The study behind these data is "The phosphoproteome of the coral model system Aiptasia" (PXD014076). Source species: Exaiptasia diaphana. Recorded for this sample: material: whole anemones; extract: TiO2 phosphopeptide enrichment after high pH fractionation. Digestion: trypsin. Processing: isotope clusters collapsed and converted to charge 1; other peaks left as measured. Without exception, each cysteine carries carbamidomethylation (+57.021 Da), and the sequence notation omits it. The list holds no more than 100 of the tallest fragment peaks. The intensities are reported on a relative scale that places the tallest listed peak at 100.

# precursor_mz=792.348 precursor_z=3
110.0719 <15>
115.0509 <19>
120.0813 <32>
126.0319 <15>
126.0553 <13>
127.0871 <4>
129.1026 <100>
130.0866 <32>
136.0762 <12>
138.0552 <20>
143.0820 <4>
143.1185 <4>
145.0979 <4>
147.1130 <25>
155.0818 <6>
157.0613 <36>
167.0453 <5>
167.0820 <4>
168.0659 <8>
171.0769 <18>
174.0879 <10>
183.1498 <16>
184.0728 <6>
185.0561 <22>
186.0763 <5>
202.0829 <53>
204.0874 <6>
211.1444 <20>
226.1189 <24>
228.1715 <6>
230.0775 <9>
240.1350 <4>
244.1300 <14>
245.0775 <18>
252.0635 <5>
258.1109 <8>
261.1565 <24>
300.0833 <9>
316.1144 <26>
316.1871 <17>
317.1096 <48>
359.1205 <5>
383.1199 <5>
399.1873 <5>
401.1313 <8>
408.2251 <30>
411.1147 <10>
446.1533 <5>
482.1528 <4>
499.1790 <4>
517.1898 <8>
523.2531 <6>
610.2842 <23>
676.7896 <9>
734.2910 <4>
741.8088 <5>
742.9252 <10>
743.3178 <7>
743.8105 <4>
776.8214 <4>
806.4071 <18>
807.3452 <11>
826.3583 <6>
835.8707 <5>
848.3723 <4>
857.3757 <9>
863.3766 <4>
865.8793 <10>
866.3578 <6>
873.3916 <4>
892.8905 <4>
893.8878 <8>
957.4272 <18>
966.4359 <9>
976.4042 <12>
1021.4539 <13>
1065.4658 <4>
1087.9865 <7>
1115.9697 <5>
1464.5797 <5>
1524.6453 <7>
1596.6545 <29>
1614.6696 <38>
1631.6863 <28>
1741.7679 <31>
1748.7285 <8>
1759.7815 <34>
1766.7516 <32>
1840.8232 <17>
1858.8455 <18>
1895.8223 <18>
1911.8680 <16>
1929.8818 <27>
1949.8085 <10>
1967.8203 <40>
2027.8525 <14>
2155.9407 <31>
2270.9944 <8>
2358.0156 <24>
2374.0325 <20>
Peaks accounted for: y1+ = 147.11, y2+ = 261.16, y3+ = 408.23, y4+ = 523.25, y5+ = 610.28, y7+ = 806.41, y14+ = 1631.69, y15+ = 1759.78, y16+ = 1858.85, y17+ = 1929.88, b2+ = 202.08, b3+ = 317.11, b4+ = 446.15, b5+ = 517.19, b8+ = 873.39, b13++ = 741.81, b18+ = 1967.82, y1-H2O+ = 129.10, y1-NH3+ = 130.09, y2-NH3+ = 244.13, y13-NH3++ = 743.32, y14-NH3+ = 1614.67, y14-H2O++ = 807.35, y15-H2O+ = 1741.77, y16-H2O+ = 1840.82, y17-H2O+ = 1911.87, y18-NH3++ = 1021.45, y19-H2O+ = 2155.94, y20-NH3+ = 2270.99, b2-H2O+ = 184.07, b2-NH3+ = 185.06, b3-NH3+ = 300.08, b5-H2O+ = 499.18, b13-H2O+ = 1464.58, b16-NH3+ = 1748.73, b18-H2O+ = 1949.81, a2+ = 174.09, internal VK = 228.17, internal ND = 230.08, internal DE = 245.08, internal DEA = 316.11, internal NDE = 359.12, internal PVSD = 399.19, imm(F) = 120.08
Peptide candidates: {"SNDEAVKELTENNSPVSDFNK + a calcium ion in place of two protons (+37.947 Da) (site open)": "90%"}
Source protein: GST C-terminal domain-containing protein (A0A913XD48); Neutral mass: 2374.022 Da